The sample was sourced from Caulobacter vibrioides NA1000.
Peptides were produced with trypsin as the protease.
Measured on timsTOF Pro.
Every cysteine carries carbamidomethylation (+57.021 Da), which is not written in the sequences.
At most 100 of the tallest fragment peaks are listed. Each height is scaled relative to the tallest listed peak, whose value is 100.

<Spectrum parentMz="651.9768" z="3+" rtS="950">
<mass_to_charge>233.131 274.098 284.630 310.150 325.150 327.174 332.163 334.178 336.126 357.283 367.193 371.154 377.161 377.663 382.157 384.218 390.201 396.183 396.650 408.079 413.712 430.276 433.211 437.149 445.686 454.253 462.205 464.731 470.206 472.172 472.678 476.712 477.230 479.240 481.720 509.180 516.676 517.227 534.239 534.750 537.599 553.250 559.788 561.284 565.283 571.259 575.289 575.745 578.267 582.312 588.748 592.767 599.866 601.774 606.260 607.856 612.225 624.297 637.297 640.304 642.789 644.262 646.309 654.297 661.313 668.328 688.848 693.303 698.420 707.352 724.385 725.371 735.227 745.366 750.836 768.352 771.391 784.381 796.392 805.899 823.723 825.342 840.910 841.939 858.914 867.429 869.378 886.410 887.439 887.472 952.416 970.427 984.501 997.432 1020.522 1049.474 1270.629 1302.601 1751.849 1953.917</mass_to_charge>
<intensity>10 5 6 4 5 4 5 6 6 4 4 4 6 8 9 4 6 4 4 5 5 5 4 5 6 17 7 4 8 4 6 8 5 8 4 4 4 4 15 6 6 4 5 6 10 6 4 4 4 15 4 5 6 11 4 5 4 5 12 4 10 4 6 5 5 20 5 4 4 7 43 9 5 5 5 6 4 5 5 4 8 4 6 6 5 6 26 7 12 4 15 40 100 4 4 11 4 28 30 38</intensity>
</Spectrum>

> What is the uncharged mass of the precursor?
Result 1952.909 Da; calc: (m/z − 1.00728) × 3.

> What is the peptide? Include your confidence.
1. SDAAQSHTATPYAAQAHAR - 99%

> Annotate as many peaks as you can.
b3+ 274.10, int HTA 310.15, y6++ 327.17, y4+ 454.25, b10-H2O++ 476.71, b11++ 534.24, y5-NH3+ 565.28, y5+ 582.31, b13-NH3++ 642.79, prec-NH3+++ 646.31, y13-H2O++ 688.85, y7-NH3+ 707.35, y7+ 724.39, b15++ 750.84, y15-H2O++ 796.39, y16++ 840.91, y17-H2O++ 867.43, b9+ 869.38, y8+ 887.44, b10-H2O+ 952.42, b10+ 970.43, y9+ 984.50, b11-H2O+ 1049.47, y17+ 1751.85, prec+ 1953.92

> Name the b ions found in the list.
b3, b9, b10, b11 and b15.

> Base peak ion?
m/z 984.501 is y9+: the last 9 residues (PYAAQAHAR), charge 1+.

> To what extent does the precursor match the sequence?
The theoretical m/z is 651.9769, which gives an error of -0.2 ppm.

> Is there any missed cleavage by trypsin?
Zero missed sites.